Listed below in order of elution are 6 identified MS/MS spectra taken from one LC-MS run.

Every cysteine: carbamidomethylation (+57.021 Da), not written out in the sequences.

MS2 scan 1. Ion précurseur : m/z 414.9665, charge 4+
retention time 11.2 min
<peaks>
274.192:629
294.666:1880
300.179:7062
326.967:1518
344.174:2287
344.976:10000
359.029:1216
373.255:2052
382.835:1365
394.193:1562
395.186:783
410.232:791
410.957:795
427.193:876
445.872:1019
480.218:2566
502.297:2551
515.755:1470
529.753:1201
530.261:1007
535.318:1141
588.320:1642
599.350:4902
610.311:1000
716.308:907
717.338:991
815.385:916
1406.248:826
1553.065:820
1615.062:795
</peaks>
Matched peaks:
373.255: y3 +VVR
502.297: y4 +E
599.350: y5 +P
300.179: y5++
480.218: b9++
529.753: b10++ +V
Top hit: DKPETHGHGVPEVVR
Match probability: 90%

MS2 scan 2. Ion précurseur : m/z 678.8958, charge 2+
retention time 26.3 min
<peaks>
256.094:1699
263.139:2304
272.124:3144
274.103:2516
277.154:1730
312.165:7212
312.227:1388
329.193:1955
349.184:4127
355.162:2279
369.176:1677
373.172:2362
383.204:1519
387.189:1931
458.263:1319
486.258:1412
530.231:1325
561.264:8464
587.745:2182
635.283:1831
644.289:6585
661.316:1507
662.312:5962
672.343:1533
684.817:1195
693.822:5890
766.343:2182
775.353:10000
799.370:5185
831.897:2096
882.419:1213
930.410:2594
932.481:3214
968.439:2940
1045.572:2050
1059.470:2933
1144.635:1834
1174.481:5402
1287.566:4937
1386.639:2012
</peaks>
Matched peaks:
932.481: y9
1045.572: y10 +L
1144.635: y11 +V
312.227: b3 +LVV
Top hit: LVVLSDTQVIGGR
Match probability: 90%
Likely co-fragmented peptide: VGDTLYVIDEMHTPDSSR (3+), giving b3 272.124, y3 349.184, b4 373.172, b5 486.258, y5 561.264, y6 662.312, y7 799.370, y8 930.410, y10 1174.481, y11 1287.566, y12 1386.639

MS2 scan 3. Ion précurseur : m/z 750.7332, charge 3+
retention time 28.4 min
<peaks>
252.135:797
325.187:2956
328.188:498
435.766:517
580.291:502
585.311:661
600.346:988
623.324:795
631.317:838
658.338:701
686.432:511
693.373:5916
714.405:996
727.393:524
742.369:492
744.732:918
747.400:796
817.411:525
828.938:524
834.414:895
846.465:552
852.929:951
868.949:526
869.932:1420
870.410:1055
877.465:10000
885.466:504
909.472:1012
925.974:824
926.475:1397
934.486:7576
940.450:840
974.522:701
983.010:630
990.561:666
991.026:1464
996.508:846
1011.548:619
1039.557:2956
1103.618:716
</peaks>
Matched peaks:
435.766: y7++
600.346: y10++ +LTD
714.405: y12++ +LD
828.938: y14++ +ND
877.465: y15++ +P
934.486: y16++ +N
991.026: y17++ +I
1039.557: y18++ +P
693.373: y18+++
868.949: y15-NH3++
925.974: y16-NH3++
252.135: b3-H2O
744.732: parent-H2O+++
325.187: int(PIN)
926.475: y16-NH3++ M+1
Top hit: ATPINPNDLDLTDRVVNINR
Match probability: 90%

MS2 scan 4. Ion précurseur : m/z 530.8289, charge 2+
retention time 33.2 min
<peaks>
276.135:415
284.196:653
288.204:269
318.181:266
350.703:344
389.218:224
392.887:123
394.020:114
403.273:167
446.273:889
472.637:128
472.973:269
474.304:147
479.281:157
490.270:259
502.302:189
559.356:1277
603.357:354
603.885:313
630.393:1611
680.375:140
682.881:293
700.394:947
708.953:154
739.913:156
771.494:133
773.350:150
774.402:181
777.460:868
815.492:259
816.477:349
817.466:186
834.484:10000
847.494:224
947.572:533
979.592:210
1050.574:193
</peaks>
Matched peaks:
288.204: y2 +LR
446.273: y4 +GT
559.356: y5 +L
630.393: y6 +A
777.460: y7 +F
834.484: y8 +G
947.572: y9 +I
284.196: b3 +LIG
502.302: b5 +FA
816.477: y8-H2O
474.304: a5
276.135: int(GFA)
318.181: int(IGF)
389.218: int(IGFA)
Top hit: LIGFALGTLR
Match probability: 99%

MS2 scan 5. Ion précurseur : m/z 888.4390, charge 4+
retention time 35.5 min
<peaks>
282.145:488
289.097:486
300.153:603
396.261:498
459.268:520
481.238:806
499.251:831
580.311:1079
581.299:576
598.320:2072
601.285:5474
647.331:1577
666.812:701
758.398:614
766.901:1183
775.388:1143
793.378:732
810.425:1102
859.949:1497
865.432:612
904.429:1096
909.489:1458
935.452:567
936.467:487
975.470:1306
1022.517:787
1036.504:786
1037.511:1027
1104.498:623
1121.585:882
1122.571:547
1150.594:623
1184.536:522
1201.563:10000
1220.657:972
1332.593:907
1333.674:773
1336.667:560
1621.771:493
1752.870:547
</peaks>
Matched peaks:
459.268: y4
647.331: y6 +GM
775.388: y7 +Q
904.429: y8 +E
975.470: y9 +A
1104.498: y10 +E
1201.563: y11 +P
601.285: y11++
1332.593: y12 +M
666.812: y12++
300.153: b3 +EAV
499.251: b5 +AQ
598.320: b6 +V
810.425: b16++
859.949: b17++ +V
909.489: b18++ +V
1184.536: y11-NH3
282.145: b3-H2O
481.238: b5-H2O
580.311: b6-H2O
581.299: b6-NH3
289.097: int(GCA)
396.261: int(PGLK)
Top hit: EAVAQVPGLKPEDIGDVVLGCAMPEAEQGMNVAR
Match probability: 90%

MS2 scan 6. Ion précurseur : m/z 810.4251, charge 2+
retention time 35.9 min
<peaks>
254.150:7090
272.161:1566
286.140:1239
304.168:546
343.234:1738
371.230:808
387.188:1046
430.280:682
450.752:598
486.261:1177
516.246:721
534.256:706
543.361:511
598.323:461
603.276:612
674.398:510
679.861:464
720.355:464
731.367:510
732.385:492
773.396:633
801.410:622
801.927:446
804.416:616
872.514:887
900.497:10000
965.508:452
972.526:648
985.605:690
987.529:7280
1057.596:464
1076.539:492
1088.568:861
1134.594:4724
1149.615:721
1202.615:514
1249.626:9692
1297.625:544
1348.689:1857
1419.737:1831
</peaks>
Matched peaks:
430.280: y4
543.361: y5 +I
674.398: y6 +M
900.497: y8 +PE
450.752: y8++
987.529: y9 +S
1134.594: y10 +F
1249.626: y11 +D
1348.689: y12 +V
1419.737: y13 +A
272.161: b3 +VTA
371.230: b4 +V
486.261: b5 +D
720.355: b7 +FS
254.150: b3-H2O
343.234: a4
286.140: int(AVD)
387.188: int(TAVD)
Top hit: VTAVDFSPEMIAALR
Match probability: 99%

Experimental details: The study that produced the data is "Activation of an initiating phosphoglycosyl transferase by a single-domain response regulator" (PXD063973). The sample was prepared from Myxococcus xanthus DK 1622. Conditions of this sample: strain: DK1622 background; material: cells. Cleavage enzyme: trypsin. The instrument in this experiment was Orbitrap Exploris 480; ions were fragmented by HCD.